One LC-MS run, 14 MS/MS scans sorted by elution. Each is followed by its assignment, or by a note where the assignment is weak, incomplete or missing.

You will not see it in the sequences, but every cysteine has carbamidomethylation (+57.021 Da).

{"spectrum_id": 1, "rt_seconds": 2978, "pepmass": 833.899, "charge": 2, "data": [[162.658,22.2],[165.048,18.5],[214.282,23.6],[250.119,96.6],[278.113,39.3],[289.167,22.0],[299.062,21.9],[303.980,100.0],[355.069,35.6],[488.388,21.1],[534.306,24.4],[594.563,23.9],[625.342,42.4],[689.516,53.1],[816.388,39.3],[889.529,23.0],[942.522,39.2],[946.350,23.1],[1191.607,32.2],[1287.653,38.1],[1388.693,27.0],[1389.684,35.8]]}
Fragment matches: 625.34 (y5), 942.52 (y8), 1287.65 (y11), 1388.69 (y12), 278.11 (b2), 250.12 (a2)
Peptide call: NYTSEEAFVHINNK at M+1
Certainty: probable
Mods: none | Elemental formula: C73H108N20O25 | Cleavages seen: 4 of 13

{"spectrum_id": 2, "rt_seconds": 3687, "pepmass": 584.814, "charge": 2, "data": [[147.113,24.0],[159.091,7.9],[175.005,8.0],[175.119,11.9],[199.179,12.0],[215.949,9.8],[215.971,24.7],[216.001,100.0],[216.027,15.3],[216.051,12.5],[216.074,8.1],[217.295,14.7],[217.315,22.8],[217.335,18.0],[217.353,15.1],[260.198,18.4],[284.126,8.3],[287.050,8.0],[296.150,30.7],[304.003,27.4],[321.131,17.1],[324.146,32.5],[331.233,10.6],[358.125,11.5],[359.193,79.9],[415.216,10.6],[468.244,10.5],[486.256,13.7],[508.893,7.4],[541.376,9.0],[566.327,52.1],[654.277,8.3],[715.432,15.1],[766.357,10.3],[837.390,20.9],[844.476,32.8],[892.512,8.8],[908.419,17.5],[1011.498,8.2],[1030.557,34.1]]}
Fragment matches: 147.11 (y1), 260.20 (y2), 331.23 (y3), 715.43 (y7), 844.48 (y8), 1030.56 (y9), 324.15 (b2), 766.36 (b6), 837.39 (b7), 908.42 (b8), 296.15 (a2), 159.09 (imm(W))
Peptide call: HWEAELAALK at M+1
Certainty: secure
Mods: none | Elemental formula: C54H82N14O15 | Cleavages seen: 7 of 9

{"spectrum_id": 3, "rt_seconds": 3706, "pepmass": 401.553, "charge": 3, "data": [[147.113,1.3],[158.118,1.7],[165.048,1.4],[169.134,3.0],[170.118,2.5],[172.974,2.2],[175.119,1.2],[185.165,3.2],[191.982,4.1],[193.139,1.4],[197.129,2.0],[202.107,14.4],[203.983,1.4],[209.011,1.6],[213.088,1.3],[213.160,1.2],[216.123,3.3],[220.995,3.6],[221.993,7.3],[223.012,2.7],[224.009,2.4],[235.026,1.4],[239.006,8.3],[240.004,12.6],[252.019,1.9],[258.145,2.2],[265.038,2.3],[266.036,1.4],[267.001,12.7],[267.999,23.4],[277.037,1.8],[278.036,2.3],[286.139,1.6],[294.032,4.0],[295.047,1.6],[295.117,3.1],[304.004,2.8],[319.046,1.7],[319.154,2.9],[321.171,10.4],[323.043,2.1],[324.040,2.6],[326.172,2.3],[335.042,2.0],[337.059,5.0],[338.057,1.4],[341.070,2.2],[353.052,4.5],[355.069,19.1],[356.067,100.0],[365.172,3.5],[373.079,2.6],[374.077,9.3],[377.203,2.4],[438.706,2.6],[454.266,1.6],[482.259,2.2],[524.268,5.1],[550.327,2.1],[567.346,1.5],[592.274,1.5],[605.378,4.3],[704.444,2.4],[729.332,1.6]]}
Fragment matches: 147.11 (y1), 592.27 (y5), 729.33 (y6), 365.17 (y6(2+)), 438.71 (y7(2+)), 213.16 (b2), 185.17 (a2)
Peptide call: LVLFHMEQGK at M+1
Certainty: favoured

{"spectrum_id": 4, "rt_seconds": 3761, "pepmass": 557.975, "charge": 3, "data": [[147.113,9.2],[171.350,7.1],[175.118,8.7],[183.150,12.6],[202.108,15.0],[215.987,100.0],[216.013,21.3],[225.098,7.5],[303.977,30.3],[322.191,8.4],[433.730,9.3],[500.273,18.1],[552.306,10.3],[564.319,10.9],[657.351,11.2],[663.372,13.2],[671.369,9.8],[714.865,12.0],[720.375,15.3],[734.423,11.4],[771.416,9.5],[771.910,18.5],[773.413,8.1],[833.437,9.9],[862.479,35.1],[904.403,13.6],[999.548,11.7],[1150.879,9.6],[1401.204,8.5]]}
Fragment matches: 175.12 (y1), 322.19 (y2), 564.32 (y4), 663.37 (y5), 734.42 (y6), 862.48 (y8), 999.55 (y9), 500.27 (y9(2+)), 657.35 (y12(2+)), 714.87 (y13(2+)), 771.42 (y14(2+)), 671.37 (b6)
Peptide call: KLDNLSHGAAVELFR at M+2
Certainty: secure
Mods: none | Elemental formula: C74H120N22O22 | Cleavages seen: 10 of 14

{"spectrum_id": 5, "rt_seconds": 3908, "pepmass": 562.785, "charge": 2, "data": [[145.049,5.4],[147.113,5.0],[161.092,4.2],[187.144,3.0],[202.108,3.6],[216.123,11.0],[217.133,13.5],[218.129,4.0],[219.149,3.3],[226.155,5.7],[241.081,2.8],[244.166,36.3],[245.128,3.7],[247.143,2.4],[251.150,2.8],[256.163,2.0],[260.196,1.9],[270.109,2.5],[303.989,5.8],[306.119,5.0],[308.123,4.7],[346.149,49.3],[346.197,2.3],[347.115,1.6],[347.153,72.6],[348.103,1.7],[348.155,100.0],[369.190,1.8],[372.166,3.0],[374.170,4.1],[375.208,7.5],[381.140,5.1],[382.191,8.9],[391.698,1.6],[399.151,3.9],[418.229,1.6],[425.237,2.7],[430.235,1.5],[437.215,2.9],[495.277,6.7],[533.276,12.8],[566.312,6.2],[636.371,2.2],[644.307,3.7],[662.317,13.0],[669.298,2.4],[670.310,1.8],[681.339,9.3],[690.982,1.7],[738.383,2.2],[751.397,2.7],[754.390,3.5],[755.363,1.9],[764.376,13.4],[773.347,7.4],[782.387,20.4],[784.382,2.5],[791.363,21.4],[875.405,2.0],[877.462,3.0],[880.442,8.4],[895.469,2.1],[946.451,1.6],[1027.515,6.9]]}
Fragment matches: 147.11 (y1), 260.20 (y2), 636.37 (y6), 751.40 (y7), 880.44 (y8), 1027.52 (y9), 245.13 (b2), 374.17 (b3), 217.13 (a2)
Peptide call: PFEDASFALK
Certainty: favoured

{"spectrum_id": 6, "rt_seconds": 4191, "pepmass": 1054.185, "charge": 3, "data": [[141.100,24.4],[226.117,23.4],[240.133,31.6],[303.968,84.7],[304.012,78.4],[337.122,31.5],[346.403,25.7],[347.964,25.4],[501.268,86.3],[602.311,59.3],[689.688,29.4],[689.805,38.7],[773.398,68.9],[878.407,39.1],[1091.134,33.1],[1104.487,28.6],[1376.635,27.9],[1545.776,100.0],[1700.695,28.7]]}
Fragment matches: 501.27 (y4), 602.31 (y5), 1545.78 (y13), 773.40 (y13(2+)), 878.41 (b7), 1104.49 (b9), 226.12 (internal PQ), 240.13 (internal APA)
Peptide call: FVQM(+15.99)LNEPEAEAPAAPQTNYIQVTPQEK at M+1
Certainty: uncertain

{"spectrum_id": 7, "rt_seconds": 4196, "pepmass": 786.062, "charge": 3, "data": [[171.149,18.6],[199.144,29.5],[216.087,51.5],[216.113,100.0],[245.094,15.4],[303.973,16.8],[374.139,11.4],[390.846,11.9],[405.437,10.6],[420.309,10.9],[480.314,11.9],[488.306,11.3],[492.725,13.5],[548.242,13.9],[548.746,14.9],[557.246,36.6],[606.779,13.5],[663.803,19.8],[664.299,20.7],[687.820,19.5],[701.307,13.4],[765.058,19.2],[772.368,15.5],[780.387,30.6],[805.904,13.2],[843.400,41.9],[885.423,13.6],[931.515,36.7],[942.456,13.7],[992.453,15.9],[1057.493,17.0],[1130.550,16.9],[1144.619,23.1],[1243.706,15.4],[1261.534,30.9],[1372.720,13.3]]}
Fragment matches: 488.31 (y4), 931.52 (y8), 1144.62 (y10), 1243.71 (y11), 1372.72 (y12), 245.09 (b2), 374.14 (b3), 492.73 (b9(2+)), 557.25 (b10(2+)), 606.78 (b11(2+)), 663.80 (b12(2+)), 992.45 (b18(2+)), 548.24 (b10-18(2+)), 780.39 (precursor-17(3+)), 548.75 (b10-18(2+) isotope), 664.30 (b12(2+) isotope)
Peptide call: PM(+15.99)EITGTHTEVNVDQTVDLIK
Certainty: probable
Mods: oxidation on M2 | Elemental formula: C100H166N26O37S | Cleavages seen: 9 of 20

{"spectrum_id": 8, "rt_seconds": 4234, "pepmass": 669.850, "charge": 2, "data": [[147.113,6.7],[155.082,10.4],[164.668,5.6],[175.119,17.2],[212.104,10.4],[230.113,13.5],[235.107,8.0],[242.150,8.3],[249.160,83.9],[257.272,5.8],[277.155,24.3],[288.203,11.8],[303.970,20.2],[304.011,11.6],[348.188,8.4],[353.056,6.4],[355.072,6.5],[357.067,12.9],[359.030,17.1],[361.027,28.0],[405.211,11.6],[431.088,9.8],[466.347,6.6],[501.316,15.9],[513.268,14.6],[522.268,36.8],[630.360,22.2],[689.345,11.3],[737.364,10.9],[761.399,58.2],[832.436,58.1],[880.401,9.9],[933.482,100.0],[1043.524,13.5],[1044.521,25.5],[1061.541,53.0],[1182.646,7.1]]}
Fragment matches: 175.12 (y1), 288.20 (y2), 501.32 (y4), 630.36 (y5), 761.40 (y6), 832.44 (y7), 933.48 (y8), 1061.54 (y9), 277.16 (b2), 405.21 (b3), 1043.52 (y9-18), 1044.52 (y9-17), 522.27 (y9-18(2+)), 249.16 (a2), 212.10 (internal QT-18), 230.11 (internal QT), 242.15 (internal LQ)
Peptide call: YLQTAMENVLR at M+1
Certainty: secure
Mods: none | Elemental formula: C58H96N16O18S | Cleavages seen: 8 of 10

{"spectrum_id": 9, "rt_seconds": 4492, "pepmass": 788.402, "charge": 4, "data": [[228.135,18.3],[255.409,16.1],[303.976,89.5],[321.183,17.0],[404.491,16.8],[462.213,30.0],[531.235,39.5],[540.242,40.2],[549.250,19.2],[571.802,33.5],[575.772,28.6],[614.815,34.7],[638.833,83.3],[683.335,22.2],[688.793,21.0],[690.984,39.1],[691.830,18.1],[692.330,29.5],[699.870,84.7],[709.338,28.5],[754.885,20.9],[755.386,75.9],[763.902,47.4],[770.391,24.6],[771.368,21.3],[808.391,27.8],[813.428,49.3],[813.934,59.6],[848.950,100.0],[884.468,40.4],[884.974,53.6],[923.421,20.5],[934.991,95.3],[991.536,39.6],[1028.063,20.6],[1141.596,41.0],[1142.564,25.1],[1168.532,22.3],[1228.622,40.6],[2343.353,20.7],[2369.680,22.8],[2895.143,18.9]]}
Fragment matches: 1141.60 (y9), 1228.62 (y10), 614.82 (y10(2+)), 699.87 (y12(2+)), 763.90 (y13(2+)), 813.43 (y14(2+)), 848.95 (y15(2+)), 884.47 (y16(2+)), 934.99 (y17(2+)), 991.54 (y18(2+)), 808.39 (b8), 923.42 (b9), 462.21 (b9(2+)), 549.25 (b11(2+)), 1168.53 (b12), 691.83 (b14(2+)), 754.89 (y13-18(2+)), 755.39 (y13-17(2+)), 540.24 (b11-18(2+)), 228.14 (internal VQ), 692.33 (b14(2+) isotope), 813.93 (y14(2+) isotope), 884.97 (y16(2+) isotope)
Peptide call: SALHNDAVDSSALTAAVQGLSPDQQQELRK at M+1
Certainty: probable
Mods: none | Elemental formula: C131H217N41O49 | Cleavages seen: 12 of 29

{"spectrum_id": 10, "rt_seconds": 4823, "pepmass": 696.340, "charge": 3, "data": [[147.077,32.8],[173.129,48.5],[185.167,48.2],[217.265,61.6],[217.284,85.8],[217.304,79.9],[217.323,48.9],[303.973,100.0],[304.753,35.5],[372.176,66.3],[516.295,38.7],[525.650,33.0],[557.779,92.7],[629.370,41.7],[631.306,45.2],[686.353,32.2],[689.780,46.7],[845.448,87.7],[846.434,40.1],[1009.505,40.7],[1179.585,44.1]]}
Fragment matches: 516.30 (y4), 629.37 (y5), 845.45 (y7), 372.18 (b7(2+)), 1179.59 (y10-17)
Peptide call: HAAYTQAFSTYTDLLNNR at M+1
Certainty: uncertain

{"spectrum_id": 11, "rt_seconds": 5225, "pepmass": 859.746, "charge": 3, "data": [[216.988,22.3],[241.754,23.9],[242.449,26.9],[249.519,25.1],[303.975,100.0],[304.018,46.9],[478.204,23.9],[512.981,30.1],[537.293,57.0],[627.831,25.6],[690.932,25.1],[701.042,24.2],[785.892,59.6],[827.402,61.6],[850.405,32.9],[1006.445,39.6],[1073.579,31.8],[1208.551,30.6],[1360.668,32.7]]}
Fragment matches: 1073.58 (y9), 537.29 (y9(2+)), 785.89 (y14(2+)), 478.20 (b5), 1006.45 (b10)
Peptide call: HDGPAPSGWTPPSDTPPSLPYMIR at M+1
Certainty: uncertain

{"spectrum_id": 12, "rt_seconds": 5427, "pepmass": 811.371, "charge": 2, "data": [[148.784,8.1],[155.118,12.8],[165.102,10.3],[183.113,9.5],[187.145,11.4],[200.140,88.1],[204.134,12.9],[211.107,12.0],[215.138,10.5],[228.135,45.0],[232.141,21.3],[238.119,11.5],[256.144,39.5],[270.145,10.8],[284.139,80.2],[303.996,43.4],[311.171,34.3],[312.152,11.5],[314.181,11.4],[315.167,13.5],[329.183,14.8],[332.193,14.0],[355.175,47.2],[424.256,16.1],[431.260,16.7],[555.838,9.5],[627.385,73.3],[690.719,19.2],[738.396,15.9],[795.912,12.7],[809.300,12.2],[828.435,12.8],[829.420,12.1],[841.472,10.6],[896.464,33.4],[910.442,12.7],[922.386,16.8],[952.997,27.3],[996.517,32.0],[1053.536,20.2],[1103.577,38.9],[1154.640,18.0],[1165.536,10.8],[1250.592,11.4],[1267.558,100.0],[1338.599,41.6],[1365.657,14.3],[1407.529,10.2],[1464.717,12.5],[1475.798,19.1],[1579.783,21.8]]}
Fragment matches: 232.14 (y2), 809.30 (y7), 922.39 (y8), 1267.56 (y11), 1338.60 (y12), 284.14 (b2), 355.18 (b3), 256.14 (a2), 270.15 (internal APT)
Peptide call: PWAPTFLSMDEDGR
Certainty: favoured

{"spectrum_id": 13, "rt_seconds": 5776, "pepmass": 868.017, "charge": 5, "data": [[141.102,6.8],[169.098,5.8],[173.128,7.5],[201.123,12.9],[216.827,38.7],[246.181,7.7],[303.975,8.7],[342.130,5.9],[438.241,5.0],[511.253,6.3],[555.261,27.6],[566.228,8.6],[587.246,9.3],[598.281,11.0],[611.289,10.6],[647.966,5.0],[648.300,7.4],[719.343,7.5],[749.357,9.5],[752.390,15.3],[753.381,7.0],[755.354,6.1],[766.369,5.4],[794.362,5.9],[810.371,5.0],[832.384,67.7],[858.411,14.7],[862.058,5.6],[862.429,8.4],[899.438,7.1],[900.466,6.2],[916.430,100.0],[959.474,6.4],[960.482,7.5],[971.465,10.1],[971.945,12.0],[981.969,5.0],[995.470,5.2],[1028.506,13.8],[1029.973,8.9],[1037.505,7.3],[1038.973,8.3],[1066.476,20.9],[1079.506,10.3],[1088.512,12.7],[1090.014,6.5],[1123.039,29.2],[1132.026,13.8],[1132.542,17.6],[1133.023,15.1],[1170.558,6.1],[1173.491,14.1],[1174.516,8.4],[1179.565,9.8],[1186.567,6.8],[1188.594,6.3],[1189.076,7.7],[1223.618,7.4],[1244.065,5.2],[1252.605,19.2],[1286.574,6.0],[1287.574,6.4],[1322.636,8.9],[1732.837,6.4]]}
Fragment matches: 246.18 (y2), 752.39 (y6), 1066.48 (y9), 1322.64 (y12), 719.34 (y13(2+)), 832.38 (y15(2+)), 555.26 (y15(3+)), 916.43 (y17(2+)), 611.29 (y17(3+)), 566.23 (b6), 1173.49 (b11), 587.25 (b11(2+)), 1286.57 (b12), 810.37 (b15(2+)), 1732.84 (b16), 995.47 (b18(2+)), 1038.97 (b19(2+)), 1088.51 (b20(2+)), 1132.03 (b21(2+)), 1188.59 (b22(2+)), 1252.61 (b23(2+)), 971.47 (y18-18(2+)), 971.95 (y18-17(2+)), 1028.51 (y19-17(2+)), 858.41 (b16-17(2+)), 1029.97 (b19-18(2+)), 1079.51 (b20-18(2+)), 1123.04 (b21-18(2+)), 1179.57 (b22-18(2+)), 141.10 (internal PA-28), 169.10 (internal PA), 173.13 (internal SL-28), 201.12 (internal SL), 342.13 (internal PED), 598.28 (internal PEDAGK), 1287.57 (b12 isotope)
Peptide call: AGDQGHPFTFDIPVHLPCSVSLQPAPEDAGKPCGVDYEVK at M+1
Certainty: probable
Mods: only the fixed ones | Elemental formula: C192H288N50O61S2 | Cleavages seen: 17 of 39

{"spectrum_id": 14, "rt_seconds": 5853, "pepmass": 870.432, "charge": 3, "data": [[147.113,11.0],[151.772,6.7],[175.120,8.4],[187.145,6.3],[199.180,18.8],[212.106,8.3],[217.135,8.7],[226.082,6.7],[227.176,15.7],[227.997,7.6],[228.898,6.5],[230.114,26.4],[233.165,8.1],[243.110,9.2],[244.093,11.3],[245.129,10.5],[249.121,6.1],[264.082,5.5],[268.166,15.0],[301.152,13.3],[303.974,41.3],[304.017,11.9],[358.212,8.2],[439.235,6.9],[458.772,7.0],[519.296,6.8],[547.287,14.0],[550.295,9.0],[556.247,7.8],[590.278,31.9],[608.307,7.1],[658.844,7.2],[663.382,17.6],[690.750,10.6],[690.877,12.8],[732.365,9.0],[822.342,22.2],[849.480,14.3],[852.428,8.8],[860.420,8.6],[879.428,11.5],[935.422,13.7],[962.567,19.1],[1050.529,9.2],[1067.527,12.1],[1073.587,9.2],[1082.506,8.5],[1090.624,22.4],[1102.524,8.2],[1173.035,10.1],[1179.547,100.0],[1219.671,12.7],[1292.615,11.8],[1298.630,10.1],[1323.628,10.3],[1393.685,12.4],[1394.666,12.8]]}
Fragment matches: 175.12 (y1), 822.34 (y6), 935.42 (y7), 1082.51 (y8), 1179.55 (y9), 590.28 (y9(2+)), 1292.62 (y10), 1393.69 (y11), 230.11 (b2), 301.15 (b3), 547.29 (b5), 732.37 (b7), 860.42 (b8), 1102.52 (b10), 212.11 (b2-18), 1298.63 (b12-18), 519.30 (a5), 358.21 (internal LPF)
Peptide call: TQAFVNAQNQLTLPFLEQCETR at M+1
Certainty: secure
Mods: only the fixed ones | Elemental formula: C113H178N32O37S | Cleavages seen: 13 of 21

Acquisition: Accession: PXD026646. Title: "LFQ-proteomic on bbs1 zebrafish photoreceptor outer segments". Sample origin: Danio rerio. Experimental condition: material: photoreceptor outer segments (retina); genotype: bbs1 knockout; time: adult, 5 months; extract: sucrose gradient enriched outer segments. The protein sample was treated with trypsin for digestion. The spectra come from Q Exactive HF, and fragmentation was by HCD.